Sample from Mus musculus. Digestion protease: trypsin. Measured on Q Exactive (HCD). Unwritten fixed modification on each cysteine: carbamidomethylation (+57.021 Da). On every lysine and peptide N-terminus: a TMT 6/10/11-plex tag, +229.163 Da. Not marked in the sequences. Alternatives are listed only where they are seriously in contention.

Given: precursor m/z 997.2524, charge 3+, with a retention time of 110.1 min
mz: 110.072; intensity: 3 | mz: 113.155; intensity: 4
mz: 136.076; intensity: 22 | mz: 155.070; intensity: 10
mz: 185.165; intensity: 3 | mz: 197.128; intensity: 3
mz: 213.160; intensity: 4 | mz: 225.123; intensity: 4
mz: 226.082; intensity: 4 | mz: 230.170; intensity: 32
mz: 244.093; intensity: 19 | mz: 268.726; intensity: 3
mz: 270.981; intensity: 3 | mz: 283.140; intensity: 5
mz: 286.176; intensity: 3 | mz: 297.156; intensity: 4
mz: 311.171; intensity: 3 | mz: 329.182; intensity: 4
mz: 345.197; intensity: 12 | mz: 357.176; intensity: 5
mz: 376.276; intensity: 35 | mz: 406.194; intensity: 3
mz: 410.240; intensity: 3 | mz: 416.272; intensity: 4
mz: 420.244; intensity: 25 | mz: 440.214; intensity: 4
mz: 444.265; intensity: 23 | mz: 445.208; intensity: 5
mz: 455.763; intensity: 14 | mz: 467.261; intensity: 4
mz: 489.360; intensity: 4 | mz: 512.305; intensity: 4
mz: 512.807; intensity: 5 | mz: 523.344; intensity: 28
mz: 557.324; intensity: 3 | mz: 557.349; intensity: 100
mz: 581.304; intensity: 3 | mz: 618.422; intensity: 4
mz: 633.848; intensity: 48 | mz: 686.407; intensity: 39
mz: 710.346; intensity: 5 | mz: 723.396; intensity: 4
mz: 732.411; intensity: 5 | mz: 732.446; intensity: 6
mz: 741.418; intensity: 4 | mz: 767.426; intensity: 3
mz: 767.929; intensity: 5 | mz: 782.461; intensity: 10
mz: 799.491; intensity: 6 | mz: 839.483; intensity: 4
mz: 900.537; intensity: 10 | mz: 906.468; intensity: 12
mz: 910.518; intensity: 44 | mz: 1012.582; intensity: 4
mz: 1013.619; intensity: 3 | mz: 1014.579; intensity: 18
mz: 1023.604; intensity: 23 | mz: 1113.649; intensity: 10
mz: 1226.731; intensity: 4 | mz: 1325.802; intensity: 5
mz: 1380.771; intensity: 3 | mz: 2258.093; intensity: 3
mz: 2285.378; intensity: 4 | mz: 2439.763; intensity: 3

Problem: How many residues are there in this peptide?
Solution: It has 23 residues.

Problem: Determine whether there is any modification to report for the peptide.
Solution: Modifications to report: none.

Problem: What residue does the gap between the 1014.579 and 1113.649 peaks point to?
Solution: The gap comes to 99.070. The residue that fits is valine (V), residue mass 99.068.

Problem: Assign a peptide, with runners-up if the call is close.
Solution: DVIPQGAINELTALVLVNTIYFK 99%

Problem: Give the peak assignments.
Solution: b3 = 557.35; b7 = 910.52; y3 = 686.41; y1 = 376.28; intact tag = 230.17; y2 = 523.34; b8 = 1023.60; b2 = 444.27; immonium Y = 136.08; internal NE = 244.09; y6 = 1014.58; b1 = 345.20; y7 = 1113.65; b5 = 782.46; y5 = 900.54; y4 = 799.49; internal PQG = 283.14; internal INE = 357.18; y9 = 1325.80; b6 = 839.48; internal NE-H2O = 226.08; internal VI = 213.16; a2 = 416.27; y8 = 1226.73; internal PQGAI = 467.26; internal NTI = 329.18; internal NTI-H2O = 311.17; y7²⁺ = 557.32; internal LTA = 286.18; internal VI-CO = 185.17; internal PQGAIN = 581.30